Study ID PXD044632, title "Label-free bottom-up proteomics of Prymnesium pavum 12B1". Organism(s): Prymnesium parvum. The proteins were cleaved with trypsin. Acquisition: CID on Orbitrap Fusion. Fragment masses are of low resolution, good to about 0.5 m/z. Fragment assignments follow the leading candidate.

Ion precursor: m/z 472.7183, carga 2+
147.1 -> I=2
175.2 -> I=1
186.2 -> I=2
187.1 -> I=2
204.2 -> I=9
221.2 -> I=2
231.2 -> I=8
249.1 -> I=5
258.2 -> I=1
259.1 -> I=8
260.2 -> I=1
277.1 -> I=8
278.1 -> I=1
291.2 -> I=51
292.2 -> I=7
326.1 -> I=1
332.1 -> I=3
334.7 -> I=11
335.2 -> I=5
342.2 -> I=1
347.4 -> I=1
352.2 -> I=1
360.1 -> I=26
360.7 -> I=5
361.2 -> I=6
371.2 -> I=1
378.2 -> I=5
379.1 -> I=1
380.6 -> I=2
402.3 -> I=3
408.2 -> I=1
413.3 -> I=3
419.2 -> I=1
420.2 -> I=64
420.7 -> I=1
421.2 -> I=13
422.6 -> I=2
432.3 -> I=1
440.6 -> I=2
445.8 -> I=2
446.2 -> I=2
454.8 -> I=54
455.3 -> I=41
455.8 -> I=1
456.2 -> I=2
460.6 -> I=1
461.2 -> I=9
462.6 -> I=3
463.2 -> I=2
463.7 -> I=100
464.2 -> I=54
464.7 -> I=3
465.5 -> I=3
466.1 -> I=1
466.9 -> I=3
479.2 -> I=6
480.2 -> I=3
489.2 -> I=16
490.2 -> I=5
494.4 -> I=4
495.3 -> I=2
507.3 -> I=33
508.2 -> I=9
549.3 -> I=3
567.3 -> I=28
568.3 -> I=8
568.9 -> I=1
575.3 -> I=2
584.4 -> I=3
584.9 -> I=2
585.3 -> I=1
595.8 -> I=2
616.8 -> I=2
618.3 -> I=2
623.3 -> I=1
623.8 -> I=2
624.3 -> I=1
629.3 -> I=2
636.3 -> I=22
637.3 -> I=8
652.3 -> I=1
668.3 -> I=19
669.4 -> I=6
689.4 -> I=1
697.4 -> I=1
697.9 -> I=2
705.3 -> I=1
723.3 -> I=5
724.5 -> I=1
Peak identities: 204.2 [y2 +GK]; 291.2 [y3 +S]; 420.2 [y4 +E]; 567.3 [y5 +F]; 668.3 [y6 +T]; 334.7 [y6++]; 277.1 [b2 +EF]; 378.2 [b3 +T]; 549.3 [y5-H2O]; 259.1 [b2-H2O]; 360.1 [b3-H2O]; 507.3 [b4-H2O]; 636.3 [b5-H2O]; 723.3 [b6-H2O]; 249.1 [a2]; 463.7 [parent-H2O++]; 379.1 [b3 isotope]; 508.2 [b4-H2O isotope]; 568.3 [y5 isotope]; 637.3 [b5-H2O isotope]; 669.4 [y6 isotope]; 724.5 [b6-H2O isotope]
Possible peptides:
1. EFTFESGK | 0.99
Modified residues: none; Elemental formula: C43H61N9O15; Backbone bonds with an ion: 5 of 7; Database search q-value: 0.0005; Protein match: V-type proton ATPase subunit C (AB1Y20_008614, A0AB34ITP9); Species: Prymnesium parvum; Neutral mass: 943.422 Da; Order not shown by the fragments: E1-F2, G7-K8